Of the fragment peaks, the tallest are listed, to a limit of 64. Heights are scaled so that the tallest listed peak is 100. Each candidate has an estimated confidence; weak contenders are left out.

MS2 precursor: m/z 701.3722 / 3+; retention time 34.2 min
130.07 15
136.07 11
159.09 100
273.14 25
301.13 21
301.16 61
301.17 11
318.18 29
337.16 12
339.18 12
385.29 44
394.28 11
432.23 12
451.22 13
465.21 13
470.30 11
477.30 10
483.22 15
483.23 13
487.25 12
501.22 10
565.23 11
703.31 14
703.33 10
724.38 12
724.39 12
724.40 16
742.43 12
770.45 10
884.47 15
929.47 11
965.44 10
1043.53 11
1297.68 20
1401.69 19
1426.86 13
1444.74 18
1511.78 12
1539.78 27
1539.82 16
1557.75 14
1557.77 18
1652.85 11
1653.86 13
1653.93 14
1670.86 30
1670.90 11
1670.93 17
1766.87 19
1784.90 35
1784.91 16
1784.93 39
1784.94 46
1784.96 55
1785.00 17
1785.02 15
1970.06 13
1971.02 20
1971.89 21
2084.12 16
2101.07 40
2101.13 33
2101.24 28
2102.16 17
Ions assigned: y(2) = 318.18 | y(3) = 432.23 | b(4) = 501.22 | b(6) = 742.43 | b(12) = 1444.74 | b(13) = 1557.77 | b(14) = 1670.90 | b(15) = 1784.93 | b(16) = 1971.02 | y(7)-NH3 = 884.47 | b(4)-H2O = 483.22 | b(6)-H2O = 724.40 | b(11)-H2O = 1297.68 | b(13)-H2O = 1539.78 | b(14)-H2O = 1652.85 | b(14)-NH3 = 1653.86 | int(KILD) = 470.30 | immonium W = 159.09
Leading candidate: EDKQKILDKCNEIINWL (high)
Modified residues: none
Formula: C93H152N24O29S
Error: +3.3 ppm
Matched intensity: 31%
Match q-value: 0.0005
Protein: Heat shock cognate 71 kDa protein (HSPA8, P11142)
Position in protein: 565-581
Precursor neutral mass: 2101.095 Da
Order taken from the database: E1-Q4, K5-I6, L7-E12

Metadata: In terms of species, the sample is from Homo sapiens. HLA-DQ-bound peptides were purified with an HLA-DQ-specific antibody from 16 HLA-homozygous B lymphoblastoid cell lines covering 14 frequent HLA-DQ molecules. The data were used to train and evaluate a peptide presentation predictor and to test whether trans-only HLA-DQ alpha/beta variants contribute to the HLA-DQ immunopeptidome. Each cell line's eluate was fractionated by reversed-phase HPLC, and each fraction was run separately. Sample conditions: run type: fraction series; strain: IHW09090; material: HLA-homozygous B lymphoblastoid cells; medium: RPMI with 15% fetal bovine serum and sodium pyruvate; extract: HLA-DQ-bound peptides (SPVL3 antibody affinity eluate); fraction: RP-HPLC fraction 25. The analysis was done without digesting the sample with a protease. These spectra were measured on TripleTOF 5600.